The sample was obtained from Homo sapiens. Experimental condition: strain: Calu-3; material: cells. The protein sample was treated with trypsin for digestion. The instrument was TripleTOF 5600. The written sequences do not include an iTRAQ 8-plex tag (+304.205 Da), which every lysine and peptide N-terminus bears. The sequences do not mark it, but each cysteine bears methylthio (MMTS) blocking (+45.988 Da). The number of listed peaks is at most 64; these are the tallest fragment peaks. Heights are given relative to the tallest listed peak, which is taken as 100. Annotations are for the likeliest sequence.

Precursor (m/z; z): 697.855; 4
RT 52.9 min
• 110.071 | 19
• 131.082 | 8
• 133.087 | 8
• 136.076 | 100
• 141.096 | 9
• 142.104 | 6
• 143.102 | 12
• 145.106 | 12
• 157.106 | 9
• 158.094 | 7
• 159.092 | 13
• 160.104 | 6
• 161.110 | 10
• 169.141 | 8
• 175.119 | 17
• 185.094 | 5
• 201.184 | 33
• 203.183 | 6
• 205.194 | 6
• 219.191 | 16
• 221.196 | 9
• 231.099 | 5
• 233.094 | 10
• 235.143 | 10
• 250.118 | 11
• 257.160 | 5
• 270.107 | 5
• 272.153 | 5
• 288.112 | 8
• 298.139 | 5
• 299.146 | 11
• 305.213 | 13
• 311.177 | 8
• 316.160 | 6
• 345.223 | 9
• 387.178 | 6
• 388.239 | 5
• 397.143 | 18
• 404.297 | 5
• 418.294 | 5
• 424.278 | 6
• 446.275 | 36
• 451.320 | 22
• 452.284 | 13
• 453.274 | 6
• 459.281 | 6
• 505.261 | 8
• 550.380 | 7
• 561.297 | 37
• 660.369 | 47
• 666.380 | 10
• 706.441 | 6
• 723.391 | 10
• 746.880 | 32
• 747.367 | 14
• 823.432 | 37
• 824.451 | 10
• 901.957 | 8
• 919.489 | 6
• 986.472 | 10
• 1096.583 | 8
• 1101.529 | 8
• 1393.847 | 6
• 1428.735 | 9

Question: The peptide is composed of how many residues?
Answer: 22 amino acid residues.

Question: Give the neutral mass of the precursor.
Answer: The calculation (m/z − 1.00728) × 4 returns 2787.391 Da.

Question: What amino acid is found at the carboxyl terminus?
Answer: Arginine, i.e. R.

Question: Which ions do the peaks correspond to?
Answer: 175.119 -> y1, 345.223 -> y3, 446.275 -> y4, 561.297 -> y5, 660.369 -> y6, 823.432 -> y7, 452.284 -> b1, 666.380 -> b3, 723.391 -> b4, 1096.583 -> b7, 746.880 -> b11²⁺, 901.957 -> b14²⁺, 158.094 -> y1-NH3, 257.160 -> y2-NH3, 272.153 -> y5-H2O²⁺, 1428.735 -> b11-CH4SO, 424.278 -> a1, 270.107 -> int(GDP), 110.071 -> H immonium, 136.076 -> Y immonium, 305.213 -> intact tag

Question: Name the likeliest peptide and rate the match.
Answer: FVDGLM(ox)IHSGDPVNYYVDTAVR
ID confidence: 99%

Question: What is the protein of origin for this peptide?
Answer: Small ribosomal subunit protein uS3 (RPS3, P23396), residues 152 to 173.